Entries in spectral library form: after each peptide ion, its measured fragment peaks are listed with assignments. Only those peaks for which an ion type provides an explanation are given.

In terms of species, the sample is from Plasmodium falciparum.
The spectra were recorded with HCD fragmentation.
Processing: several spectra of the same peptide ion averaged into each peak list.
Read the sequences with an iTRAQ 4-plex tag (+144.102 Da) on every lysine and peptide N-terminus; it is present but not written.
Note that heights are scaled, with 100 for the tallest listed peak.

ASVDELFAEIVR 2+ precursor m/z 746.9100
mz[517.274] = 100 <b4>
mz[646.317] = 53 <b5>
mz[175.119] = 49 <y1>
mz[976.547] = 48 <y8>
mz[145.108] = 36 <intact tag>
mz[734.420] = 35 <y6>
mz[759.401] = 33 <b6>
mz[1091.573] = 33 <y9>
mz[1277.674] = 33 <y11>
mz[303.178] = 31 <b2>
mz[847.504] = 31 <y7>
mz[387.271] = 31 <y3>
mz[587.352] = 31 <y5>
mz[402.247] = 27 <b3>
mz[374.252] = 27 <a3>
mz[216.145] = 26 <b1>
mz[188.150] = 24 <a1>
mz[384.237] = 13 <b3-H2O>
mz[257.161] = 12 <y2-NH3>
mz[737.906] = 12 <precursor-H2O(2+)>
mz[906.469] = 11 <b7>
mz[348.155] = 10 <FAE internal>
mz[274.188] = 10 <y2>
mz[1106.549] = 10 <b9>
mz[516.315] = 10 <y4>
mz[158.092] = 10 <y1-NH3>
mz[285.168] = 10 <b2-H2O>
mz[201.087] = 9 <AE internal>
mz[245.077] = 8 <DE internal>
mz[358.160] = 8 <DEL internal>
mz[618.322] = 8 <a5>
mz[461.241] = 8 <ELFA internal>
mz[275.183] = 7 <a2>
mz[243.134] = 7 <EL internal>
mz[958.536] = 6 <y8-H2O>
mz[215.139] = 6 <EL-CO internal>
mz[219.113] = 6 <FA internal>
mz[370.245] = 6 <y3-NH3>
mz[731.407] = 5 <a6>
Confidence in the match: firm

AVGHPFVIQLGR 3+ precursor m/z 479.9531
mz[685.435] = 100 <y6>
mz[586.367] = 90 <y5>
mz[509.295] = 66 <b4>
mz[372.237] = 56 <b3>
mz[832.504] = 42 <y7>
mz[175.119] = 41 <y1>
mz[473.283] = 31 <y4>
mz[145.108] = 25 <intact tag>
mz[158.092] = 15 <y1-NH3>
mz[110.071] = 13 <imm H>
mz[345.225] = 13 <y3>
mz[929.556] = 13 <y8>
mz[315.215] = 12 <b2>
mz[216.145] = 10 <b1>
mz[456.253] = 10 <y4-NH3>
mz[455.272] = 9 <y4-H2O>
Confidence in the match: firm

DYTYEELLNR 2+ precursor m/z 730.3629
mz[506.237] = 100 <b3-H2O>
mz[644.373] = 82 <y5>
mz[515.328] = 69 <y4>
mz[936.479] = 67 <y7>
mz[773.415] = 59 <y6>
mz[402.244] = 53 <y3>
mz[260.136] = 46 <b1>
mz[1037.526] = 39 <y8>
mz[136.075] = 37 <imm Y>
mz[145.108] = 35 <intact tag>
mz[816.354] = 31 <b5>
mz[945.396] = 29 <b6>
mz[175.119] = 21 <y1>
mz[272.137] = 20 <y2-NH3>
mz[158.092] = 18 <y1-NH3>
mz[423.200] = 18 <b2>
mz[496.250] = 16 <a3>
mz[232.139] = 16 <a1>
mz[721.357] = 15 <precursor-H2O(2+)>
mz[395.202] = 15 <a2>
mz[265.117] = 15 <YT internal>
mz[721.849] = 14 <precursor-NH3(2+)>
mz[669.297] = 13 <b4-H2O>
mz[524.244] = 13 <b3>
mz[1201.584] = 13 <y9+i>
mz[1058.471] = 12 <b7>
mz[1200.585] = 12 <y9>
Confidence in the match: firm

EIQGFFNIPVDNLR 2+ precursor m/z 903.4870
mz[713.393] = 100 <y6>
mz[402.246] = 98 <y3>
mz[515.295] = 59 <b3>
mz[572.315] = 54 <b4>
mz[145.107] = 34 <intact tag>
mz[691.393] = 29 <a5>
mz[387.237] = 28 <b2>
mz[719.381] = 26 <b5>
mz[274.150] = 24 <b1>
mz[696.370] = 20 <y6-NH3>
mz[826.479] = 19 <y7>
mz[246.156] = 17 <a1>
mz[487.300] = 17 <a3>
mz[940.520] = 16 <y8>
mz[175.118] = 16 <y1>
mz[385.219] = 14 <y3-NH3>
mz[980.491] = 13 <b7>
mz[517.271] = 13 <y4>
mz[169.133] = 12 <PV-CO internal>
mz[1087.588] = 11 <y9>
mz[197.128] = 10 <PV internal>
mz[312.155] = 9 <PVD internal>
mz[616.339] = 9 <y5>
mz[539.281] = 9 <PVDNL internal>
mz[500.247] = 9 <y4-NH3>
mz[555.290] = 8 <b4-NH3>
mz[158.092] = 7 <y1-NH3>
mz[866.452] = 7 <b6>
Confidence in the match: firm